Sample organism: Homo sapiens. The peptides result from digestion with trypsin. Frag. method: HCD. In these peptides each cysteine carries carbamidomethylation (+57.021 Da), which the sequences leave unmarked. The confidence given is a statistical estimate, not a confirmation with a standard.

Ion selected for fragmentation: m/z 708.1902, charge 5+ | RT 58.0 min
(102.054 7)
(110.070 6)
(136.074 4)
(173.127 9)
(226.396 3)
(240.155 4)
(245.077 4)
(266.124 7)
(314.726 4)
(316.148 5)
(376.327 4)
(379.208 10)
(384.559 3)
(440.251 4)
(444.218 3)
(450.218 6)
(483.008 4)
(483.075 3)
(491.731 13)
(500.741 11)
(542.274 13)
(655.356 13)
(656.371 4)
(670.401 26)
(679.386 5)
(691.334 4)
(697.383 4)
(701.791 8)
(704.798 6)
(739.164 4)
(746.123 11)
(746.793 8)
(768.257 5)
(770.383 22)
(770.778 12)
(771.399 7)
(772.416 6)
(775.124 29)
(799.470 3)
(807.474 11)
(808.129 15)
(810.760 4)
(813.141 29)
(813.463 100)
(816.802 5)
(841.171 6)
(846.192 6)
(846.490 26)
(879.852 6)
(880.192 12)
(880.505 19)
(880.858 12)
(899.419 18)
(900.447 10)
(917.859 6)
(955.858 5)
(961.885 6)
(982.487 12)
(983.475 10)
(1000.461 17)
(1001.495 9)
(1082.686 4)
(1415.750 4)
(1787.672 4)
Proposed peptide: HQLYIDETVNSNIPTNLRVLRSILENLRSK isolated at M+1
Assignment confidence: speculative
Next best: HQLYIDETVNSN(deam)IPTNLRVLRSILENLRSK [speculative]; HQLYIDETVN(deam)SNIPTNLRVLRSILENLRSK [speculative]; HQLYIDETVNSNIPTNLRVLRSILEN(deam)LRSK [speculative]
Measured neutral mass: 3535.915 Da (M+1 peak)
Ion assignments (first sequence): 102.054 [Imm-E], 110.070 [Imm-H], 136.074 [Imm-Y], 266.124 [b2+], 379.208 [b3+], 450.218 [b7++], 491.731 [b8-H2O++], 500.741 [b8++], 542.274 [b4+], 655.356 [b5+], 670.401 [y17+++], 746.123 [y19+++], 770.383 [b6+], 775.124 [y20+++], 813.141 [y21+++], 879.852 [y23+++], 880.192 [y23+++ isotope], 899.419 [b7+], 1000.461 [b8+]